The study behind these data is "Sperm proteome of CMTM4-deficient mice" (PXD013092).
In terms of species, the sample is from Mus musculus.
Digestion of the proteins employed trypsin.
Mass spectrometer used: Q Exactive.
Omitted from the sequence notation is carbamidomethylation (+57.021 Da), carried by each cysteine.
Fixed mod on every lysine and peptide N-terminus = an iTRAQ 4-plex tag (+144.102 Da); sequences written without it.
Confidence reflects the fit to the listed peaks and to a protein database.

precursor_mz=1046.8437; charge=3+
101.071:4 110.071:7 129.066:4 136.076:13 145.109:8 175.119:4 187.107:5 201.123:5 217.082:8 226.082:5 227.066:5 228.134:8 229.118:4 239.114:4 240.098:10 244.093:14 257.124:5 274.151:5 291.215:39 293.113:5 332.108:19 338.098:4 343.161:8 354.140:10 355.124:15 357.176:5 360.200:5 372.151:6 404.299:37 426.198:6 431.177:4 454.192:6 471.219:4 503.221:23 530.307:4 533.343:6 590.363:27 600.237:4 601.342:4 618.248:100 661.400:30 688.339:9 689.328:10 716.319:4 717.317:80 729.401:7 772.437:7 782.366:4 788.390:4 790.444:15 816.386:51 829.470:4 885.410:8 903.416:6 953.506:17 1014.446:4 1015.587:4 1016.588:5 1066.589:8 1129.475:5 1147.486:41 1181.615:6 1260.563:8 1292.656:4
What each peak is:
  101.071 Imm-Q
  129.066 internal AG
  136.076 Imm-Y
  145.109 whole tag
  187.107 internal VS
  201.123 internal DL-CO
  217.082 internal SE
  228.134 internal VQ
  229.118 internal DL
  244.093 internal QD
  257.124 internal QQ
  274.151 b(1)
  291.215 y(1)
  293.113 internal YE
  332.108 internal SED
  343.161 internal QDV
  357.176 internal QDL
  360.200 a(2)
  372.151 internal QQD
  404.299 y(2)
  431.177 internal VSED
  471.219 internal VQQD
  503.221 b(3)
  533.343 y(3)
  590.363 y(4)
  600.237 b(4)-H2O
  618.248 b(4)
  661.400 y(5)
  717.317 b(5)
  772.437 y(6)-H2O
  788.390 a(6)
  790.444 y(6)
  816.386 b(6)
  885.410 b(7)-H2O
  903.416 b(7)
  953.506 y(7)
  1014.446 b(8)-H2O
  1066.589 y(8)
  1129.475 b(9)-H2O
  1147.486 b(9)
  1181.615 y(9)
  1260.563 b(10)
  1292.656 y(10)-NH3
Best hit: ENDDVVSEDLVQQDVQDLYEAGELK - confident
Modifications: only the fixed ones | Monoisotopic mass: 3137.5132 Da | Mass error: -1.2 ppm | Matched intensity: 84% | Precursor neutral mass: 3137.509 Da | Stretches of unproven order: N2-D3, E8-D9, V11-Q16